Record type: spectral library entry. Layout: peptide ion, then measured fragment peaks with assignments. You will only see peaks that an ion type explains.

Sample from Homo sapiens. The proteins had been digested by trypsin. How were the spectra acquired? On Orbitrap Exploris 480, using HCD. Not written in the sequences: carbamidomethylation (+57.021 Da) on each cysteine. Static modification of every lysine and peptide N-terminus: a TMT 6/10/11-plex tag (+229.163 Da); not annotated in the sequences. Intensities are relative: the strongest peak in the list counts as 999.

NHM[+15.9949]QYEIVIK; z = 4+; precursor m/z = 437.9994
110.071: I = 87 <H immonium>
136.076: I = 193 <Y immonium>
230.170: I = 273 <tag ion>
241.140: I = 76 <b2^2>
276.101: I = 27 <int. M[+15.9949]Q>
293.113: I = 30 <int. YE>
314.657: I = 254 <b3^2>
344.214: I = 63 <b1>
370.175: I = 36 <b4-NH3^2>
376.275: I = 999 <y1>
378.686: I = 685 <b4^2>
453.279: I = 55 <a2>
460.218: I = 312 <b5^2>
481.271: I = 235 <b2>
489.360: I = 804 <y2>
516.231: I = 66 <b6-NH3^2>
524.739: I = 567 <b6^2>
564.308: I = 78 <b3-CH4SO>
581.283: I = 29 <b7^2>
628.306: I = 146 <b3>
692.369: I = 50 <b4-CH4SO>
756.369: I = 66 <b4>
1048.473: I = 32 <b6>
Confidence: secure, 99%

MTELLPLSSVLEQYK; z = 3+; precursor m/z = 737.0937
136.076: I = 186 <Y immonium>
183.149: I = 234 <int. LP-CO>
187.108: I = 44 <int. SV>
211.144: I = 154 <int. LP>
230.170: I = 364 <tag ion>
361.210: I = 40 <b1>
376.276: I = 519 <y1>
539.337: I = 384 <y2>
591.302: I = 248 <b3>
650.370: I = 70 <y3-NH3>
667.395: I = 207 <y3>
676.387: I = 79 <a4>
704.386: I = 588 <b4>
778.430: I = 60 <y4-H2O>
796.442: I = 257 <y4>
817.467: I = 999 <b5>
909.525: I = 225 <y5>
1027.602: I = 44 <b7>
1183.659: I = 123 <b9-H2O>
Confidence: probable, 90%

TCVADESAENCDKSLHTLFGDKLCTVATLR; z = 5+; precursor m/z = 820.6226
110.071: I = 999 <H immonium>
120.081: I = 87 <F immonium>
175.119: I = 211 <y1>
230.170: I = 280 <tag ion>
245.076: I = 81 <int. DE>
491.249: I = 249 <b2>
562.322: I = 71 <a3>
590.317: I = 326 <b3>
645.892: I = 244 <y9^2>
661.353: I = 283 <b4>
731.916: I = 198 <y11^2>
776.381: I = 460 <b5>
805.449: I = 365 <y12^2>
805.951: I = 423 <y12^2+i>
817.225: I = 116 <prec-NH3^5>
817.424: I = 250 <prec-NH3^5+i>
817.627: I = 246 <prec-NH3^5+2i>
817.827: I = 147 <prec-NH3^5+3i>
861.993: I = 287 <y13^2>
862.494: I = 381 <y13^2+i>
905.422: I = 223 <b6>
912.518: I = 381 <y14^2>
913.017: I = 509 <y14^2+i>
974.440: I = 102 <b7-H2O>
981.045: I = 124 <y15^2>
981.545: I = 189 <y15^2+i>
992.457: I = 140 <b7>
1061.496: I = 73 <b15-NH3^2>
1063.491: I = 101 <b8>
1070.018: I = 136 <b15^2>
1070.510: I = 215 <b15^2+i>
1192.538: I = 75 <b9>
Confidence: secure, 99%